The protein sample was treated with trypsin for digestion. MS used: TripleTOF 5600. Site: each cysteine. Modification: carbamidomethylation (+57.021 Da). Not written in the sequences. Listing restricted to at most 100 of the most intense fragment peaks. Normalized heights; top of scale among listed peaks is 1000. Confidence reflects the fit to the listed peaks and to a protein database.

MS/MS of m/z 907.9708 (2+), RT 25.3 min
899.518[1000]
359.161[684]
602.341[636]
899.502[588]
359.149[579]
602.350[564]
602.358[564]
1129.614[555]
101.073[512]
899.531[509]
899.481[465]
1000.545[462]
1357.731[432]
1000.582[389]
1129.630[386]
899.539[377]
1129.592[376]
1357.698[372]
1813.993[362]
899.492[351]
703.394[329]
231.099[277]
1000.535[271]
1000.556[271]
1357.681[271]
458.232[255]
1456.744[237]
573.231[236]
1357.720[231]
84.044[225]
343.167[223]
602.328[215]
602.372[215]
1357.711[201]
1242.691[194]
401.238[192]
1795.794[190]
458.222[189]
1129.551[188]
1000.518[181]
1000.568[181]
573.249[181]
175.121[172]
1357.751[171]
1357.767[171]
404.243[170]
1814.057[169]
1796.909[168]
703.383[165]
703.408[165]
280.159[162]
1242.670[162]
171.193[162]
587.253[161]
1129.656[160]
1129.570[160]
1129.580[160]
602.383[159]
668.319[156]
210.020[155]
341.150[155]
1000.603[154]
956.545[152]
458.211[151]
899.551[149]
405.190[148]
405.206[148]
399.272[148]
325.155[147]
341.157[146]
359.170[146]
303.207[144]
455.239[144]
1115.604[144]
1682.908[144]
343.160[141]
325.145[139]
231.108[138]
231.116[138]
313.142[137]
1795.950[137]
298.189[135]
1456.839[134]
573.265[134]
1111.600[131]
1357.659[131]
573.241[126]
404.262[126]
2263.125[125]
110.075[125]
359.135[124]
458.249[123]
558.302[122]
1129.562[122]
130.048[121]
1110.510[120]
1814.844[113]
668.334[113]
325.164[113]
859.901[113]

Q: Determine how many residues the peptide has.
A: Length: 17 residues.

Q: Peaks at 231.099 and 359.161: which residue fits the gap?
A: Gap of 128.062 observed, consistent with residue mass 128.059 for glutamine (Q).

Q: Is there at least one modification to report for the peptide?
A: No, nothing to report.

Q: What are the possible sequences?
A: TEQVDIETPVTPTTGVK [99%]

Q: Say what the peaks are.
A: y_3 +GVK (303.207) | y_4 +T (404.243) | y_6 +PT (602.350) | y_7 +T (703.394) | y_9 +PV (899.518) | y_10 +T (1000.568) | y_11 +E (1129.614) | y_12 +I (1242.691) | y_13 +D (1357.720) | b_2 +TE (231.099) | b_3 +Q (359.161) | b_4 +V (458.222) | b_5 +D (573.249) | y_11-H2O (1111.600) | b_3-H2O (341.150) | b_6-H2O (668.319) | QVD internal (343.160) | imm(E-H2O) (84.044)

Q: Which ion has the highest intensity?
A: m/z 899.518 is due to y_9, that is, the last 9 residues (PVTPTTGVK), charge 1+.

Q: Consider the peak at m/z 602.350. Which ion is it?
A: m/z 602.350 is assigned as y_6, that is, the last 6 residues (PTTGVK), charge 1+.

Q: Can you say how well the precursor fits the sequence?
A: The computed m/z is 907.9727; the error is therefore -2.1 ppm.